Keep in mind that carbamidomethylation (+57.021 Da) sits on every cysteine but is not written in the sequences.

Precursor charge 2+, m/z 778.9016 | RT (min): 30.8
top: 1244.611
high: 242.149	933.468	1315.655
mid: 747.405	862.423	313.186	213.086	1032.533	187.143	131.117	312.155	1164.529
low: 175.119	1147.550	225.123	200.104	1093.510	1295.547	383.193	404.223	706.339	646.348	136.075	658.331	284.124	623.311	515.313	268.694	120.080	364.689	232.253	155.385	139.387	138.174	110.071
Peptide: IQAPDVADTIETQR (prob. 99%)
Modified residues: none
Molecular formula: C65H109N19O25
Monoisotopic mass: 1555.7842 Da
Explained intensity: 80%
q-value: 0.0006
Protein match: ATP synthase subunit alpha (atpA, E6MDW1)
Residues: 464-477
Measured neutral mass: 1555.789 Da
Order not shown by the fragments: I1-Q2, I10-E11, T12-Q13
Peak assignments:
y1 +R	175.119
y3 +TQ	404.223
y5 +IE	646.348
y6 +T	747.405
y7 +D	862.423
y8 +A	933.468
y9 +V	1032.533
y10 +D	1147.550
y11 +P	1244.611
y12 +A	1315.655
y12²⁺	658.331
b2 +IQ	242.149
b3 +A	313.186
b2-NH3	225.123
internal QA	200.104
internal PD	213.086
internal APD	284.124
internal PDV	312.155
internal APDV	383.193

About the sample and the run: The study's record names Anaerostipes caccae and Pseudoramibacter alactolyticus. Mid-exponential cell pellets lysed by bead beating in deoxycholate/B-PER, TCA precipitation, reduction/alkylation, trypsin digestion, C18 tip cleanup; label-free nanoLC-MS/MS on Q Exactive, C18, positive mode, Top10 DDA. Sample details: material: cells; time: mid-exponential phase. Proteolysis was carried out with trypsin. The measurements used Q Exactive as the mass spectrometer and HCD for fragmentation.